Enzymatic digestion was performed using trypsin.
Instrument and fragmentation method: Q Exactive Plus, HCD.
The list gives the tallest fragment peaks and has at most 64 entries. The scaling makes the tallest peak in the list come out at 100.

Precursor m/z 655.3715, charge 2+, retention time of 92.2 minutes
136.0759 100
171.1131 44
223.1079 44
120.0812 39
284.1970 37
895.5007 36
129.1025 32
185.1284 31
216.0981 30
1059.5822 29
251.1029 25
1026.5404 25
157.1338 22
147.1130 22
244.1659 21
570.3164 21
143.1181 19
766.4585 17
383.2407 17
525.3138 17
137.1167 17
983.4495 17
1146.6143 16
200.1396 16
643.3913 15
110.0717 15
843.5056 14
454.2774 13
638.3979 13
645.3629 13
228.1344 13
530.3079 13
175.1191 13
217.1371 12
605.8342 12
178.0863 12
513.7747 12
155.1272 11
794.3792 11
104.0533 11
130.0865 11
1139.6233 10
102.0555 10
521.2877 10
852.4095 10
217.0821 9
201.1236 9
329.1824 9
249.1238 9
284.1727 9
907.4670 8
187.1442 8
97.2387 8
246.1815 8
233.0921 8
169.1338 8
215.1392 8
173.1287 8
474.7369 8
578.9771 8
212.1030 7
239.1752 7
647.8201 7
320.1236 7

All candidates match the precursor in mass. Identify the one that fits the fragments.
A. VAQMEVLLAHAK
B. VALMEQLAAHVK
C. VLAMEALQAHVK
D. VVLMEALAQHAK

Choice B (VALMEQLAAHVK). Matched b and y ion counts: 5 for A, 15 for B, 10 for C and 2 for D.

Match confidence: 99%
Ion assignments:
ion	m/z
y_1	147.11
y_2	246.18
y_3	383.24
y_4	454.28
y_5	525.31
y_6	638.40
y_7	766.46
y_8	895.50
y_9	1026.54
y_9++	513.77
y_10	1139.62
y_10++	570.32
y_11++	605.83
b_2	171.11
b_3	284.20
y_1-H2O	129.10
y_1-NH3	130.09
a_2	143.12
imm(E)	102.06
imm(M)	104.05
imm(H)	110.07